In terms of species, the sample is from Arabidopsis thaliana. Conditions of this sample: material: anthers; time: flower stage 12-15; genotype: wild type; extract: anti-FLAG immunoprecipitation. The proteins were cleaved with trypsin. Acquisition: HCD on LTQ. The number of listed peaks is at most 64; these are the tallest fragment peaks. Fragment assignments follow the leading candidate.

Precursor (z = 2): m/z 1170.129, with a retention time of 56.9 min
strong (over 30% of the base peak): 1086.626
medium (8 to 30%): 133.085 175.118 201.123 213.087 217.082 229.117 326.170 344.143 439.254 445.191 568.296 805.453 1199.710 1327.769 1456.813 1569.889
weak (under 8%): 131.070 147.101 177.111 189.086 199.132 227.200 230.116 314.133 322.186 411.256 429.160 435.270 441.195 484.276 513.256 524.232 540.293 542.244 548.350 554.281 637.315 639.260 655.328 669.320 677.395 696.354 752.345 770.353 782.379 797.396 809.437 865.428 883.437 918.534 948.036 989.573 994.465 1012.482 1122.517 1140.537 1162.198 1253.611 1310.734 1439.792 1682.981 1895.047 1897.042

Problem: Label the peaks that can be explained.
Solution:
175.118 y1 +R
322.186 y2 +F
435.270 y3 +L
548.350 y4 +L
677.395 y5 +E
805.453 y6 +Q
918.534 y7 +L
989.573 y8 +A
1086.626 y9 +P
1199.710 y10 +L
1327.769 y11 +Q
1456.813 y12 +E
1569.889 y13 +L
1682.981 y14 +L
1895.047 y16 +PD
948.036 y16(2+)
229.117 b2 +DL
344.143 b3 +D
445.191 b4 +T
542.244 b5 +P
770.353 b7 +DL
883.437 b8 +L
1012.482 b9 +E
1140.537 b10 +Q
1253.611 b11 +L
1310.734 y11-NH3
1439.792 y12-NH3
524.232 b5-H2O
639.260 b6-H2O
752.345 b7-H2O
865.428 b8-H2O
994.465 b9-H2O
1122.517 b10-H2O
201.123 a2
189.086 internal-DT-CO
213.087 internal-PD
217.082 internal-DT
314.133 internal-DTP
326.170 internal-PDL
429.160 internal-DTPD
439.254 internal-PDLL
484.276 internal-LLEQ
568.296 internal-PDLLE
696.354 internal-PDLLEQ

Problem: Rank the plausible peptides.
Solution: DLDTPDLLEQLPALQELLFR
Estimated confidence: high

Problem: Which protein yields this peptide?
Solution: Putative clathrin assembly protein At5g35200 (At5g35200, Q9LHS0), residues 175 to 194; number of other genes with the same peptide: 2.

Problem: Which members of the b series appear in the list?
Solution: b2, b3, b4, b5, b7, b8, b9, b10 and b11.

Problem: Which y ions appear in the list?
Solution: y1, y2, y3, y4, y5, y6, y7, y8, y9, y10, y11, y12, y13, y14 and y16.

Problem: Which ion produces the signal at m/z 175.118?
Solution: Assignment for m/z 175.118: y1, i.e. the last residue (R), charge 1+.